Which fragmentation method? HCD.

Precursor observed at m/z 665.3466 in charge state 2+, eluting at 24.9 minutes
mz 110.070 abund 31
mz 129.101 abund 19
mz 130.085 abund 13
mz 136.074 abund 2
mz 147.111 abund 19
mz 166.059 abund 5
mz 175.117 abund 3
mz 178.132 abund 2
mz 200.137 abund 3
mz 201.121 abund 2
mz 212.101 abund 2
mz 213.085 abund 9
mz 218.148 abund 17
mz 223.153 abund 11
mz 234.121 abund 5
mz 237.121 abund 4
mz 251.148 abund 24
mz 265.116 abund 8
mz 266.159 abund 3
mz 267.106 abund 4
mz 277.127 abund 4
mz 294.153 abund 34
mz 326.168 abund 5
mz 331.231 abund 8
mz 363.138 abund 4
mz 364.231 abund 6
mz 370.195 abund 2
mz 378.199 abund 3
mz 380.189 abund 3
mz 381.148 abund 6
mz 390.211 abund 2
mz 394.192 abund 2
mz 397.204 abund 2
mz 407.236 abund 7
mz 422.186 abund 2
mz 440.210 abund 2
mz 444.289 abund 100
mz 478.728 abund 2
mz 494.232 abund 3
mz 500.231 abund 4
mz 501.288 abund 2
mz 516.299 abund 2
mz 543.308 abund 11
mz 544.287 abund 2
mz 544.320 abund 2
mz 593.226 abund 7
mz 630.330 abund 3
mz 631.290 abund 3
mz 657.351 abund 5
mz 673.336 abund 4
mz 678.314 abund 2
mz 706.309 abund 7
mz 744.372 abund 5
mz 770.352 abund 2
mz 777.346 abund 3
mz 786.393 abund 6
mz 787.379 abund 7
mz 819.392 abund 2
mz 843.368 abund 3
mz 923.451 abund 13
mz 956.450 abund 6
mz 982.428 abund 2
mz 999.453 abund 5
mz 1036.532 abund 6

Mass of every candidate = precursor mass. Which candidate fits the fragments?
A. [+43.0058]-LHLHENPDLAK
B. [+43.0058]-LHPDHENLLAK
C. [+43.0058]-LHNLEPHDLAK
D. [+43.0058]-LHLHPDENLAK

Answer: A, [+43.0058]-LHLHENPDLAK.

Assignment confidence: 99%
Assigned peaks:
mz,ion
110.070,immonium H
129.101,a1
130.085,y1-17
147.111,y1
200.137,y2-18
201.121,y2-17
212.101,internal NP
213.085,internal PD
218.148,y2
223.153,internal HL-28
251.148,internal HL
266.159,a2
267.106,internal HE
294.153,b2
326.168,internal PDL
331.231,y3
363.138,internal HEN-18
380.189,internal LHE
381.148,internal HEN
394.192,b6(2+)
397.204,internal PDLA
407.236,b3
440.210,internal NPDL
494.232,internal LHEN
500.231,b8(2+)
543.308,y5
657.351,y6
673.336,b5
770.352,b6-17
786.393,y7
787.379,b6
923.451,y8
982.428,b8-17
999.453,b8
1036.532,y9